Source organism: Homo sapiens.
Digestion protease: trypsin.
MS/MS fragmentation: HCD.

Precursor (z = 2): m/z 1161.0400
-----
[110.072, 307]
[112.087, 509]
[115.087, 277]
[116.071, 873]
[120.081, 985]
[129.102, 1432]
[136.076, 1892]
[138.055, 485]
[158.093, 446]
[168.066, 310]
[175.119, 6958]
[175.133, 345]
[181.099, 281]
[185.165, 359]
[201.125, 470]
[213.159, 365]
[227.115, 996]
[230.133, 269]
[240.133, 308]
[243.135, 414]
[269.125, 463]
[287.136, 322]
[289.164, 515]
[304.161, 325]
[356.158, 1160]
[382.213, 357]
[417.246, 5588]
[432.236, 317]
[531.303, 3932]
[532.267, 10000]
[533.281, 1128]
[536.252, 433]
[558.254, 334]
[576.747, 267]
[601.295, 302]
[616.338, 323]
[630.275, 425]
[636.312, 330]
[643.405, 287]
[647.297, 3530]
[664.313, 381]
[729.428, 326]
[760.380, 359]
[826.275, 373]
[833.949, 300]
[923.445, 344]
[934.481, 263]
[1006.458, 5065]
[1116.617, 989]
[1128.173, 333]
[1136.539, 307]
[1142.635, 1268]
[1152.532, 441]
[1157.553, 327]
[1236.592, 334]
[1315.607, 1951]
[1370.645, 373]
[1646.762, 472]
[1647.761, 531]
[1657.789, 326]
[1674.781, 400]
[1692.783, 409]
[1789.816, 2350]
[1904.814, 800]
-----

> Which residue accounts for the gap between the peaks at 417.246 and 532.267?
The gap is 115.021, which matches aspartate (D), residue mass 115.027.

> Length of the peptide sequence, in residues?
The peptide has 19 residues.

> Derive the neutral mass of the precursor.
2320.065 Da, i.e. (m/z − 1.00728) × 2.

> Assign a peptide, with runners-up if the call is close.
SREYQLNDSAAYYLN[Deamidated]DLER
Certainty: 0.99

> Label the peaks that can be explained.
112.087 (imm. R-NH3) | 136.076 (imm. Y) | 158.093 (y1-NH3) | 175.119 (y1) | 227.115 (b2-NH3) | 243.135 (internal LE) | 287.136 (y2-NH3) | 304.161 (y2) | 356.158 (b3-NH3) | 417.246 (y3) | 532.267 (y4) | 536.252 (b4) | 630.275 (y5-NH3) | 636.312 (a5) | 647.297 (y5) | 664.313 (b5) | 760.380 (y6) | 923.445 (y7) | 1006.458 (b8) | 1152.532 (precursor-NH3²⁺) | 1157.553 (y9) | 1315.607 (y11) | 1657.789 (y14) | 1674.781 (b14) | 1789.816 (b15) | 1904.814 (b16)

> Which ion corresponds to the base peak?
m/z 532.267 = y4; the last 4 residues (DLER), charge 1+.

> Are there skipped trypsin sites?
Yes, 1: after R2.

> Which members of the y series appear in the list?
y1, y2, y3, y4, y5, y6, y7, y9, y11 and y14.

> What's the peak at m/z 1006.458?
The peak at m/z 1006.458 is b8: the first 8 residues (SREYQLND), charge 1+.